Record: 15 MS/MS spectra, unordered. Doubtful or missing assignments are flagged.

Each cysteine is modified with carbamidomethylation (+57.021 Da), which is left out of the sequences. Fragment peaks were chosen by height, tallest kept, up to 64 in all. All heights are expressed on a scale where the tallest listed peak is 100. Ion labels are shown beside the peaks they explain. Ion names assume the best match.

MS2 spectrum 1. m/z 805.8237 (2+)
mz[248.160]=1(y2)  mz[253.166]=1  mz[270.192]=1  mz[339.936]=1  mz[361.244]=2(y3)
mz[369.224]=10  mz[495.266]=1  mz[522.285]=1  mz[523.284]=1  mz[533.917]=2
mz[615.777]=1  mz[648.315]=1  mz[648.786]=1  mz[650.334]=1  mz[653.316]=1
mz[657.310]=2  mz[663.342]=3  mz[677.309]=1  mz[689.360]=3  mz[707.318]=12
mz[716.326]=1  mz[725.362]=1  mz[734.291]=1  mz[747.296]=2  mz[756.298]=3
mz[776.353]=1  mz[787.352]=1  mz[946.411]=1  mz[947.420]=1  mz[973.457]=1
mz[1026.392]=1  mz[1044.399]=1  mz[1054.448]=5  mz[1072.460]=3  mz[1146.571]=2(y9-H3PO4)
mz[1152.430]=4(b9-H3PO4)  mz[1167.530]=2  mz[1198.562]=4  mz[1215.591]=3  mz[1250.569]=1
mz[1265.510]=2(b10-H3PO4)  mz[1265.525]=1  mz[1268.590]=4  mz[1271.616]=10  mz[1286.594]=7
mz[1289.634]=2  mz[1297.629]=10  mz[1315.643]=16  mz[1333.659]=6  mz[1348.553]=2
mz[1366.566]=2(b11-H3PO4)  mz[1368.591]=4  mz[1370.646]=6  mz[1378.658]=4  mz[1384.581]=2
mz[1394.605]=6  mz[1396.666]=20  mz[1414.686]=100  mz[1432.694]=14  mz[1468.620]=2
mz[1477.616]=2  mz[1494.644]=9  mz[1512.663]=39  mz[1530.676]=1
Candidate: AQS[Phospho]RS[Phospho]RECDITK
Probability correct: 90%
Backbone bonds with an ion: 2 of 11 | Observed mass: 1609.633 Da | Order not fixed by the main ion series: A1-D9, T11-K12

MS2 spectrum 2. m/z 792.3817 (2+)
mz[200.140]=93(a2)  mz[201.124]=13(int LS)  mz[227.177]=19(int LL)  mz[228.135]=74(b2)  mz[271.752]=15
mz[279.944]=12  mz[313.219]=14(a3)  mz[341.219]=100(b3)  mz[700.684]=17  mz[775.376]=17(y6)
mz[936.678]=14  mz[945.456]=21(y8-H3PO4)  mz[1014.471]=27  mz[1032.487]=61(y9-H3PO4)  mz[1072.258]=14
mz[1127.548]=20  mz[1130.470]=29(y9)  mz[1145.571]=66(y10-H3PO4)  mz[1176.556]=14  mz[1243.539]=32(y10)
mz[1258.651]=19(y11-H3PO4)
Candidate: NLLLSTS[Phospho]EEQIEK
Probability correct: 50%
Other candidates: NLLLST[Phospho]SEEQIEK (confidence 35%)
Observed mass: 1582.749 Da

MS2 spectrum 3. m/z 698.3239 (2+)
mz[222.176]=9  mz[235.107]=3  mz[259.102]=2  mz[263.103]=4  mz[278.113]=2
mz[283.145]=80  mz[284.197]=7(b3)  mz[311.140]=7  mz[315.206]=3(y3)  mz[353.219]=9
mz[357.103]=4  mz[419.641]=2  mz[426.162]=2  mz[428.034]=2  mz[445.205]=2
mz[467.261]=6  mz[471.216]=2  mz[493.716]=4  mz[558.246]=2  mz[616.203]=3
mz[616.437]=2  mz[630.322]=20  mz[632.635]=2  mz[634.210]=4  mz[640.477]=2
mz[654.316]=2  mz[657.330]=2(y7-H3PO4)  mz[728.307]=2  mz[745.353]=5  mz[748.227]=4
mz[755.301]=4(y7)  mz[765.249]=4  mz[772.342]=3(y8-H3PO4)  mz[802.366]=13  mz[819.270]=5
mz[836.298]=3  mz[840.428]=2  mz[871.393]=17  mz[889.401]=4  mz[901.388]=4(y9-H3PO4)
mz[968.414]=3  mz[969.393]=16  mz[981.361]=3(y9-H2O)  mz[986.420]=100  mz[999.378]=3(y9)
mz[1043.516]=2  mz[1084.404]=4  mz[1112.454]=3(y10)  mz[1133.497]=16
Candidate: GILLEDGSES[Phospho]PAK
Probability correct: 75%
Other candidates: GILLEDGS[Phospho]ESPAK (confidence 15%)
Observed mass: 1394.633 Da

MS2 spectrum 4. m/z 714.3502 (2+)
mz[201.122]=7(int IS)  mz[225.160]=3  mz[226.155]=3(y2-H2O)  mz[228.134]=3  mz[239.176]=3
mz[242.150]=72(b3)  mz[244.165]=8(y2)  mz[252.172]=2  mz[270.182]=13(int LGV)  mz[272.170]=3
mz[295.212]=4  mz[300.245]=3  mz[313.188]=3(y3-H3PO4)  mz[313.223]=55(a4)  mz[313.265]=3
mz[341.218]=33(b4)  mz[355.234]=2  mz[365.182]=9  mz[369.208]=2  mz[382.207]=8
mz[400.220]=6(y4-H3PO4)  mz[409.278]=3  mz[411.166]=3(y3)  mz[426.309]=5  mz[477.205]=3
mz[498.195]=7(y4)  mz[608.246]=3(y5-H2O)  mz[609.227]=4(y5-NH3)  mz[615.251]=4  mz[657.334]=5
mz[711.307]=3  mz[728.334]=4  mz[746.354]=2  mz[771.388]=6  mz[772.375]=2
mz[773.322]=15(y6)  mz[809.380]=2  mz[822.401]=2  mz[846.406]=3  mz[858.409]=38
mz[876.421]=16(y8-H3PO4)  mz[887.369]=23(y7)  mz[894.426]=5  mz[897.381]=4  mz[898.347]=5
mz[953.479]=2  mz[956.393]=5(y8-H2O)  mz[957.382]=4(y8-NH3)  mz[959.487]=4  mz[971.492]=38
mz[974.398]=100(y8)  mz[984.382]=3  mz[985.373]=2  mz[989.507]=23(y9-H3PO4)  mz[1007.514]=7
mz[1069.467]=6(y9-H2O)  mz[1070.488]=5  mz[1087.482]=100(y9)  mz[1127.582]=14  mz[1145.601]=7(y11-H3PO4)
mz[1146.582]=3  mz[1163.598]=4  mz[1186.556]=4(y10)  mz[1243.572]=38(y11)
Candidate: ALGVISNFQSS[Phospho]PK
Probability correct: 98%
Backbone bonds with an ion: 9 of 12 | Observed mass: 1426.686 Da | Order not fixed by the main ion series: A1-L2, F8-Q9, P12-K13

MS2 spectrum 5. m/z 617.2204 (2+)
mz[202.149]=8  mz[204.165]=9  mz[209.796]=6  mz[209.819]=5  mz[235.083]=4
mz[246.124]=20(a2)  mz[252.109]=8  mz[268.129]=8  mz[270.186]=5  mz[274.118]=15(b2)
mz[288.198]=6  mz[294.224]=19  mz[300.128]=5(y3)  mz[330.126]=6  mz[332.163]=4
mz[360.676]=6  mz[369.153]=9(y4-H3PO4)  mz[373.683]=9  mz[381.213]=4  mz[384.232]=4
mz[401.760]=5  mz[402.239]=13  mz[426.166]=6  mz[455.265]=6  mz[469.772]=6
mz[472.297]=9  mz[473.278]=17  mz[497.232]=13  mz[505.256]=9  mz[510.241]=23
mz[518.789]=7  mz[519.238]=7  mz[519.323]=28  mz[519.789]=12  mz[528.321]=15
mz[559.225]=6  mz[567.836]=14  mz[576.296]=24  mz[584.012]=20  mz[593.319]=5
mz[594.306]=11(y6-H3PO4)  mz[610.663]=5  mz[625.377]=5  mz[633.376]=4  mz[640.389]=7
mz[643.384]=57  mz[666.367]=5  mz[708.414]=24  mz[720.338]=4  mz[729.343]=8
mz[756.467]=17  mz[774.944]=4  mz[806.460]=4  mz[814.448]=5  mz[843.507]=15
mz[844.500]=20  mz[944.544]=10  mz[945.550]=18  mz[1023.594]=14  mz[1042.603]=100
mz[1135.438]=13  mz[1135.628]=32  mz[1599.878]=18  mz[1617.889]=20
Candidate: SWTS[Phospho]PKS[Phospho]SGH
Probability correct: 55%
Other candidates: SWT[Phospho]SPKS[Phospho]SGH (confidence 10%); SWT[Phospho]S[Phospho]PKSSGH (confidence 10%); SWTS[Phospho]PKSS[Phospho]GH (confidence 5%)
Observed mass: 1232.426 Da

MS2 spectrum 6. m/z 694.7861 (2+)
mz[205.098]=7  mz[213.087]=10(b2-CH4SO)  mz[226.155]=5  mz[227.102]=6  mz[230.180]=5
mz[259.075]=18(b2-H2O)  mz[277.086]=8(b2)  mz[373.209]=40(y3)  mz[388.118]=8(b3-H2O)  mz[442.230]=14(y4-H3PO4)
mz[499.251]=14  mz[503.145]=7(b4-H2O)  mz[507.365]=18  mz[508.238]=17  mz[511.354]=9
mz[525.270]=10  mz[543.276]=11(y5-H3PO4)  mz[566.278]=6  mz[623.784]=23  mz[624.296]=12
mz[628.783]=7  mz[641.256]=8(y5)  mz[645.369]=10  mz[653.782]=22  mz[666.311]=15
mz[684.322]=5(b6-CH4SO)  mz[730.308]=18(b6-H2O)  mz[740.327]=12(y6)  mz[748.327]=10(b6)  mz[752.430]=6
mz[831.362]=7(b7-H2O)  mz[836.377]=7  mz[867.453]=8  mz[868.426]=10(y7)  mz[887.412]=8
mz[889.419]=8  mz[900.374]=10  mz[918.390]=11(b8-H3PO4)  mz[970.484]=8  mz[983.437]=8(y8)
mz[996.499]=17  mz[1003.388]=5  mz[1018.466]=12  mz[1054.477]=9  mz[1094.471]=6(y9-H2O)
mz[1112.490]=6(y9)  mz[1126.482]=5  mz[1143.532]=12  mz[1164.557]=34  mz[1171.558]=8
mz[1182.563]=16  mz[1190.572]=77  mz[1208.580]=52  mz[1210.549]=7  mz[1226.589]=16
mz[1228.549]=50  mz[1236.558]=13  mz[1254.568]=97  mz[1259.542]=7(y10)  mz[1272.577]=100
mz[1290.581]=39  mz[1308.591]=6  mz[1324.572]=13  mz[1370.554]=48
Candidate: EM[Oxidation]EDKVTS[Phospho]PEK
Probability correct: 95%
Backbone bonds with an ion: 7 of 10 | Observed mass: 1387.558 Da | Order not fixed by the main ion series: T7-S8, P9-K11

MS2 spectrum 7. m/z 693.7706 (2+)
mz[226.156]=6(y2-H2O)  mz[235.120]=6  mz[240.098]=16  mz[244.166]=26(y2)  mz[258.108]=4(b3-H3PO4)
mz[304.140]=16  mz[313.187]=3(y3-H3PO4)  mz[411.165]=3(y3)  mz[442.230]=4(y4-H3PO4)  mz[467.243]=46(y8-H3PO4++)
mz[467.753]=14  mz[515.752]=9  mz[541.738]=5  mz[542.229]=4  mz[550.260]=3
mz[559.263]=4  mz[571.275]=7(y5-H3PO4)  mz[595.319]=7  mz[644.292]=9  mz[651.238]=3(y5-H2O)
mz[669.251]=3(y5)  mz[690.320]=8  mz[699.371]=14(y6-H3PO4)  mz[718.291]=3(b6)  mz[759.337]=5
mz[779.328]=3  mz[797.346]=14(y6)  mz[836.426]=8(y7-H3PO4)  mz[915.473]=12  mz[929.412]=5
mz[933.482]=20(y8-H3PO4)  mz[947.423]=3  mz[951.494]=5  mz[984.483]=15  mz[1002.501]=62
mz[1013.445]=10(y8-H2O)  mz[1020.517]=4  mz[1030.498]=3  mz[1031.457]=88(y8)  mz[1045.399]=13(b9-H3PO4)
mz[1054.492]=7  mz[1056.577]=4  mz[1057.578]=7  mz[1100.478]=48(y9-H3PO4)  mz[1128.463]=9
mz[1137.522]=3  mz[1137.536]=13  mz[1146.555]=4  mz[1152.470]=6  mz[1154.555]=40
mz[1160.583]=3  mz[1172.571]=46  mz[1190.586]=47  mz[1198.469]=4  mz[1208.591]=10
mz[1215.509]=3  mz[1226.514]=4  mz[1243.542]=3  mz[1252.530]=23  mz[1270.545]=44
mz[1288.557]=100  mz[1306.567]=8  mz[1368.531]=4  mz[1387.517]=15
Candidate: TSS[Phospho]PHKEES[Phospho]PK
Probability correct: 65%
Other candidates: T[Phospho]SSPHKEES[Phospho]PK (confidence 25%); TS[Phospho]SPHKEES[Phospho]PK (confidence 10%)
Observed mass: 1385.527 Da

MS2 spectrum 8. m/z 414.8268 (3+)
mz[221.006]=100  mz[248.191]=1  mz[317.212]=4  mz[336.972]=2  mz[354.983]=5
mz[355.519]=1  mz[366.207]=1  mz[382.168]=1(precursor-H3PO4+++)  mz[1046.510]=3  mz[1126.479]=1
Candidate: ERS[Phospho]RS[Phospho]YER
Probability correct: 25%
Other candidates: ERSRS[Phospho]Y[Phospho]ER (confidence 20%); ERS[Phospho]RSY[Phospho]ER (confidence 15%)
Observed mass: 1241.459 Da

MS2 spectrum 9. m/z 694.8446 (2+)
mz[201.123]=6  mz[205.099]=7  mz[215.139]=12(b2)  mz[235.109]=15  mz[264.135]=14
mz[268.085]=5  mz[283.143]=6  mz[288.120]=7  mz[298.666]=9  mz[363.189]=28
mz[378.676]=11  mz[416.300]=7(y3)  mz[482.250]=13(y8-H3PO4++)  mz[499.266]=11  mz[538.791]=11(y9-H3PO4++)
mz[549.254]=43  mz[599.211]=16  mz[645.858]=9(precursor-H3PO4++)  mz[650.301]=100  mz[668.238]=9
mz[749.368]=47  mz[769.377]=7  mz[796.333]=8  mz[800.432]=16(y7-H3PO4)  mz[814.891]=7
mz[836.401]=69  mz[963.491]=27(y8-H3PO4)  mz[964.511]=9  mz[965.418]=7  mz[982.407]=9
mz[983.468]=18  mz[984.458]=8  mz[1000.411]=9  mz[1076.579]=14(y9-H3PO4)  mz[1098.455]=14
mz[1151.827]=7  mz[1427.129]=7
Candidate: LTIYS[Phospho]EADLRK
Probability correct: 90%
Backbone bonds with an ion: 2 of 10 | Observed mass: 1387.675 Da | Order not fixed by the main ion series: L1-T2, I3-D8, L9-K11

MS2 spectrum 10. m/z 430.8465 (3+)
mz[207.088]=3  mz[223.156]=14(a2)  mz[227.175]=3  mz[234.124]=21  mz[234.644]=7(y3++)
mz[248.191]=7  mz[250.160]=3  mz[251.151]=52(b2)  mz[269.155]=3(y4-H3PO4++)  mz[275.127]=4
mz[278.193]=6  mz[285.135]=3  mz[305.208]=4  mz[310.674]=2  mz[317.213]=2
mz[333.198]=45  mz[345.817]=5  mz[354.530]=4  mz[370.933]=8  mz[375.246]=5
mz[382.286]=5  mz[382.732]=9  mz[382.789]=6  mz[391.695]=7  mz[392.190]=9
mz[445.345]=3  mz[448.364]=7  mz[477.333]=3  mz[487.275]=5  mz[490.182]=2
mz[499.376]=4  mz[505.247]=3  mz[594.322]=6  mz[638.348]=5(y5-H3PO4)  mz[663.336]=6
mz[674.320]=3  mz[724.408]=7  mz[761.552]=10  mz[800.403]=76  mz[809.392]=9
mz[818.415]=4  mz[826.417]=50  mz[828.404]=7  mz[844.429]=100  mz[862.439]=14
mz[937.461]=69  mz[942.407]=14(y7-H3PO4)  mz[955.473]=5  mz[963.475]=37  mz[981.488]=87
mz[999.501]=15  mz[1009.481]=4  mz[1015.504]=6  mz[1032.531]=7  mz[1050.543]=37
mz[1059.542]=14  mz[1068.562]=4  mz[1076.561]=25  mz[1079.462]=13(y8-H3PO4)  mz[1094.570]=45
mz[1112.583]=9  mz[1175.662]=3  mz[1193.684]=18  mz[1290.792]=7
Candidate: IHHS[Phospho]TS[Phospho]HRR
Probability correct: 75%
Other candidates: IHHS[Phospho]T[Phospho]SHRR (confidence 10%)
Observed mass: 1289.518 Da

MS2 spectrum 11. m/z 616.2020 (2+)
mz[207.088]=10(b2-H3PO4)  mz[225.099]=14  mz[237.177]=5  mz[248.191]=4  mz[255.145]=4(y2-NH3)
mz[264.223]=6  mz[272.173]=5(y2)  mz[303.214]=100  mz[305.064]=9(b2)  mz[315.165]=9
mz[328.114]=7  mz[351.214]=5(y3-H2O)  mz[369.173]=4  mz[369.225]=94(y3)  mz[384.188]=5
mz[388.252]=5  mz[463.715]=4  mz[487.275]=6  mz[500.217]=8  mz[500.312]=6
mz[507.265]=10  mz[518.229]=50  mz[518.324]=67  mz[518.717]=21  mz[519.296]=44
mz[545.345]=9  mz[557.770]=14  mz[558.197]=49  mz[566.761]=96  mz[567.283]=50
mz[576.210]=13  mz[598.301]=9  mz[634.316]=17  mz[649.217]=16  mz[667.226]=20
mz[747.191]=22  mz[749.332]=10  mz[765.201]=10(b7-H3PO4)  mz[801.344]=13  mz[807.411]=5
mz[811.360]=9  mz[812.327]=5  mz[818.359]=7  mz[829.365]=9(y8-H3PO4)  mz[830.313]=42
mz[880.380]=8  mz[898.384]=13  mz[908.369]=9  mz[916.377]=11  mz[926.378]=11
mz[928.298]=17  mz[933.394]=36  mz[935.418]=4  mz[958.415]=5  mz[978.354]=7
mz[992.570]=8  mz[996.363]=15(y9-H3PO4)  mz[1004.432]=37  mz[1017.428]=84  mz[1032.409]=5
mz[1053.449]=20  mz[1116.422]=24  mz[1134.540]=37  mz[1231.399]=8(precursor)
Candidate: HS[Phospho]CSGSS[Phospho]PPR
Probability correct: 55%
Other candidates: HS[Phospho]CSGS[Phospho]SPPR (confidence 10%); HS[Phospho]CS[Phospho]GSSPPR (confidence 10%); HSCS[Phospho]GSS[Phospho]PPR (confidence 5%)
Observed mass: 1230.389 Da

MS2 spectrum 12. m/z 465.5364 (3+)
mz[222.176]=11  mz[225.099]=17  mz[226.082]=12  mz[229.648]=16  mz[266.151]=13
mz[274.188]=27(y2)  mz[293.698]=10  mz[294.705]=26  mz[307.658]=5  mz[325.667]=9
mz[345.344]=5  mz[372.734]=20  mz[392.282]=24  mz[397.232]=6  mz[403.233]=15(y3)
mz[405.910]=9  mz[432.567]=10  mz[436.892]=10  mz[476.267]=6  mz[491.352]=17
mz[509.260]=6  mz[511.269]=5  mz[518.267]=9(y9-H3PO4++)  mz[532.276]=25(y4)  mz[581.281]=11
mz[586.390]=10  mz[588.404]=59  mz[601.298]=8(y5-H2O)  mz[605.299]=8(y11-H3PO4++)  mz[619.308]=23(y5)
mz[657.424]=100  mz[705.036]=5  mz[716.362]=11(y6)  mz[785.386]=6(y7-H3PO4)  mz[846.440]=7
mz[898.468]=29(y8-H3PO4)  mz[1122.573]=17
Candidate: SSSHLS[Phospho]PSEEVR
Probability correct: 99%
Backbone bonds with an ion: 5 of 11 | Observed mass: 1393.587 Da | Order not fixed by the main ion series: S1-S6, V11-R12

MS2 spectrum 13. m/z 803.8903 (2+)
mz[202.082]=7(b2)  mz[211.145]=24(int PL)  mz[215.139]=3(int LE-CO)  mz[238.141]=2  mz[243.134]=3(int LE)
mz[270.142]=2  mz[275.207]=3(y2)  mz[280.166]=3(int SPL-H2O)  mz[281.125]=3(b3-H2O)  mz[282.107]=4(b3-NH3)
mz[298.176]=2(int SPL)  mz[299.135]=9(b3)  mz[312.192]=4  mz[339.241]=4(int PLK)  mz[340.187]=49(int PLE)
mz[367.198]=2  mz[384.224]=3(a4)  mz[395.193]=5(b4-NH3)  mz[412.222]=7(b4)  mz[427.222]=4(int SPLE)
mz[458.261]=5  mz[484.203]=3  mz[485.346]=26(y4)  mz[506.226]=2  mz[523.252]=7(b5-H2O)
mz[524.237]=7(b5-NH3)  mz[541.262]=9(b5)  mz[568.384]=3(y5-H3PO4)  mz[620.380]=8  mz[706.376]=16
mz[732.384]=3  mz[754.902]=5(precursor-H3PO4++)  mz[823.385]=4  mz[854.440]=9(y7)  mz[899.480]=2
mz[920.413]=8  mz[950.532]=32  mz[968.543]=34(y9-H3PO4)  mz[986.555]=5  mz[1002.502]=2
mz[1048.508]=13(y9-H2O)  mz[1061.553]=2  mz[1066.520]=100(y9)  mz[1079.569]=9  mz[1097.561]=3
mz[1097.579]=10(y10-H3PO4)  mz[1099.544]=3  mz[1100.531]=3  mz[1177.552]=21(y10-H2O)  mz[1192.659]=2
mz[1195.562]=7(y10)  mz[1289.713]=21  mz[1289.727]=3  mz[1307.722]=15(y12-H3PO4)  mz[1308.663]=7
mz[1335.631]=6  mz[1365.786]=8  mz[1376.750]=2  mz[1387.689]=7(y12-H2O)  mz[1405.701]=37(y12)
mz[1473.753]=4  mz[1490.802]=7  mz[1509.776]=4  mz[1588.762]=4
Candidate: NSPLEPDTST[Phospho]PLKK
Probability correct: 80%
Other candidates: NSPLEPDTS[Phospho]TPLKK (confidence 10%); NSPLEPDT[Phospho]STPLKK (confidence 5%)
Observed mass: 1605.766 Da

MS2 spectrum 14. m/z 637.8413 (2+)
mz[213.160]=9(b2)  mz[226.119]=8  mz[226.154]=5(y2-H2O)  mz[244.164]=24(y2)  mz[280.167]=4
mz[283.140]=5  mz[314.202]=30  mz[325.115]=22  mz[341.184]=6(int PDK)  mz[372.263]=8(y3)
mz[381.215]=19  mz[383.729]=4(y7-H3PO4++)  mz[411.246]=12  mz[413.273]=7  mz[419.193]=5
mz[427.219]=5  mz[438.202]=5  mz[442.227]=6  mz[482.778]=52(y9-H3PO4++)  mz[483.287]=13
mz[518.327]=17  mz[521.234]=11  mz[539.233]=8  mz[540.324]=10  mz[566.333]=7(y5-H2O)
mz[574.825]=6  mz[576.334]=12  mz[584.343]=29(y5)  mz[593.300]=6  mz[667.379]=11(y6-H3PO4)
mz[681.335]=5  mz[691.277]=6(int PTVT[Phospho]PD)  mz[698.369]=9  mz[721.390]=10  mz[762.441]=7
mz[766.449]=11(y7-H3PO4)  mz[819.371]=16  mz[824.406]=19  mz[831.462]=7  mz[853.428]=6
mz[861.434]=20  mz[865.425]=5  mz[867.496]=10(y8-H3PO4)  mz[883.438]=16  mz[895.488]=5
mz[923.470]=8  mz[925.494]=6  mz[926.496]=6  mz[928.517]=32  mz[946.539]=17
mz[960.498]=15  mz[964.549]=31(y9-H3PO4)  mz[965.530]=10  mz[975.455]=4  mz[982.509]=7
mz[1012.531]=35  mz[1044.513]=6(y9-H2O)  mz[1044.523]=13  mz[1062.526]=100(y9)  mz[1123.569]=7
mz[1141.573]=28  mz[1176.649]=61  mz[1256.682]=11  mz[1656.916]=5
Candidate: VIPTVT[Phospho]PDKPK
Probability correct: 99%
Backbone bonds with an ion: 4 of 10 | Observed mass: 1273.668 Da | Order not fixed by the main ion series: V1-I2, P3-T6, P7-D8, P10-K11

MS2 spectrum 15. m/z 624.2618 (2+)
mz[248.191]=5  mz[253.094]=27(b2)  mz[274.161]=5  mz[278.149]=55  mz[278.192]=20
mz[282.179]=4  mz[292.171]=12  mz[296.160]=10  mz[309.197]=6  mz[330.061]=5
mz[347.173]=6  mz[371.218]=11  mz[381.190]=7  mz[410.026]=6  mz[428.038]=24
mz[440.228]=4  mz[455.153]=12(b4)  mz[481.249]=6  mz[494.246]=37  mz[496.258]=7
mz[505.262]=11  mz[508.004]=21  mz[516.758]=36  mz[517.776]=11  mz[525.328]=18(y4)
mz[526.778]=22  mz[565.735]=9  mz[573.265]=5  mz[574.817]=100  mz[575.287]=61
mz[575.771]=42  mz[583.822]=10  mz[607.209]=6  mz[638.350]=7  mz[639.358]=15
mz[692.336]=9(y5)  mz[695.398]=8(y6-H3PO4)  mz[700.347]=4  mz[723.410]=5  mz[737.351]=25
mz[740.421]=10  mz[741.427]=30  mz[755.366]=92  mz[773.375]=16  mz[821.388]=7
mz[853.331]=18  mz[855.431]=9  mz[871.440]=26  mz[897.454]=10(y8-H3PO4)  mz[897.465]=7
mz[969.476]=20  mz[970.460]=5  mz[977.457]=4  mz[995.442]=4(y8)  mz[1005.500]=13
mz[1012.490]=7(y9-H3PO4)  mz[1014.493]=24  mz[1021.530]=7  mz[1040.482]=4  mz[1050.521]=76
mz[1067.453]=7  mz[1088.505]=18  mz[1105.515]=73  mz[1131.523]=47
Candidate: HDSDTS[Phospho]PPRR
Probability correct: 60%
Other candidates: HDSDT[Phospho]SPPRR (confidence 25%)
Observed mass: 1246.509 Da

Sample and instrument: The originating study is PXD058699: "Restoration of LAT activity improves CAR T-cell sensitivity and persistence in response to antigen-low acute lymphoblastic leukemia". The analysed material came from Homo sapiens. Cleavage enzyme: trypsin. Acquisition was done on Q Exactive HF-X. Charge deconvolution was applied to those fragments whose charge was readable.